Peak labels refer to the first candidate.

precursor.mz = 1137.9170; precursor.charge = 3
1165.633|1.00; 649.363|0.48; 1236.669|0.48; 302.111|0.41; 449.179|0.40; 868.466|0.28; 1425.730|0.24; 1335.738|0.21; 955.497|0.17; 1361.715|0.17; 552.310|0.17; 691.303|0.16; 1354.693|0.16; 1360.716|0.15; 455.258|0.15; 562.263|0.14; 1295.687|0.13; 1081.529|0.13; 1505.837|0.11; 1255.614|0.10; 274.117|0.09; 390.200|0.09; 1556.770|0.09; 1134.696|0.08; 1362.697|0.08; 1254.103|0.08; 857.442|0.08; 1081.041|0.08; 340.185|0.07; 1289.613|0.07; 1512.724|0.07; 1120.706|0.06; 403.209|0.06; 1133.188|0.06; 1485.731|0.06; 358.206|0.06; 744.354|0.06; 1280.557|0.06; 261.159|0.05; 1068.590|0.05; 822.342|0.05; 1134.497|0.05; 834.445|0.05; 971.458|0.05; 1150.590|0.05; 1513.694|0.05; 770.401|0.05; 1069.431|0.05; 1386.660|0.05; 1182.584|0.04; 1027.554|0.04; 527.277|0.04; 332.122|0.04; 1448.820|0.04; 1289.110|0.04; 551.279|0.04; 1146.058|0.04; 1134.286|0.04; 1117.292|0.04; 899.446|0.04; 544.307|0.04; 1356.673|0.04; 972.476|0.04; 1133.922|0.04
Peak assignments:
403.209: y3
868.466: y8
955.497: y9
1068.590: y10
1165.633: y11
1236.669: y12
1335.738: y13
1448.820: y14
1505.837: y15
1295.687: y24²⁺
1425.730: y26²⁺
302.111: b2
449.179: b3
562.263: b4
691.303: b5
822.342: b6
274.117: a2
261.159: internal FI
390.200: internal FIE
527.277: internal PTEAK
Sequences that fit:
  DWFIEMPTEAKKDEWGLVAPISPGPLTPMR [highly likely]
Mods: none | Monoisotopic mass: 3410.7043 Da | Precursor error: +7.3 ppm | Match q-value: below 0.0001 | Neutral mass: 3410.729 Da | Order not fixed by the main ion series: D1-W2, P7-W15, P23-T27, P28-R30

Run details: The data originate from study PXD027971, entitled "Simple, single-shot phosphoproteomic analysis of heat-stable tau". The study's record names Macaca mulatta and Rattus norvegicus. Heat-stable (boiled, high salt, beta-mercaptoethanol) brain lysate; DTT or TCEP reduction, iodoacetamide alkylation, trypsin digestion, C18 desalting; total or TiO2-enriched phosphopeptides; nanoAcquity C18 140 min gradient, Q Exactive Plus, top-20 DDA HCD. Peptides were generated by digestion with trypsin.